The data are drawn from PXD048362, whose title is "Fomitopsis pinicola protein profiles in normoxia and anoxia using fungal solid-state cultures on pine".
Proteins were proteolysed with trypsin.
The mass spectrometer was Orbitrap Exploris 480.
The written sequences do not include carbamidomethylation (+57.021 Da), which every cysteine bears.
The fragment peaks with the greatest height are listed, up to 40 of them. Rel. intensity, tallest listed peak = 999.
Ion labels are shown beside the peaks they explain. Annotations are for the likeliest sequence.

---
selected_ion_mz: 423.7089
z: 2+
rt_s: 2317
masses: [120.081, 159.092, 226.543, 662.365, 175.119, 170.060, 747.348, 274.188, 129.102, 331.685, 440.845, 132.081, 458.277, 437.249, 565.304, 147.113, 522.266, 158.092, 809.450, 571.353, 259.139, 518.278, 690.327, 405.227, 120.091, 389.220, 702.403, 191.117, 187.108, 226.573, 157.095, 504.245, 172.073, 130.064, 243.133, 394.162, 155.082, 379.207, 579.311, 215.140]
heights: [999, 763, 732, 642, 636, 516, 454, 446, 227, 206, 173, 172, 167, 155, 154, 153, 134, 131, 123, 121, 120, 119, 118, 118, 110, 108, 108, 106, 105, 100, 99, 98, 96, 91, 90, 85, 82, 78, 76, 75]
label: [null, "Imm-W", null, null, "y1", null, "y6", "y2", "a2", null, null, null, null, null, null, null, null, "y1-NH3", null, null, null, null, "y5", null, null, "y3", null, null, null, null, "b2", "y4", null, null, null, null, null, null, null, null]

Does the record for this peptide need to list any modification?
None.

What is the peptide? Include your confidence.
1. VGWDDVR (0.99)

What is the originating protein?
ATP-dependent 6-phosphofructokinase (DAEQUDRAFT_722099, A0A165T6N5, Daedalea quercina), residues 96 to 102 (other genes whose proteins hold it: 1).

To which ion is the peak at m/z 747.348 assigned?
m/z 747.348 represents y6, namely the last 6 residues (GWDDVR), charge 1+.

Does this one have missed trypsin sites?
Zero.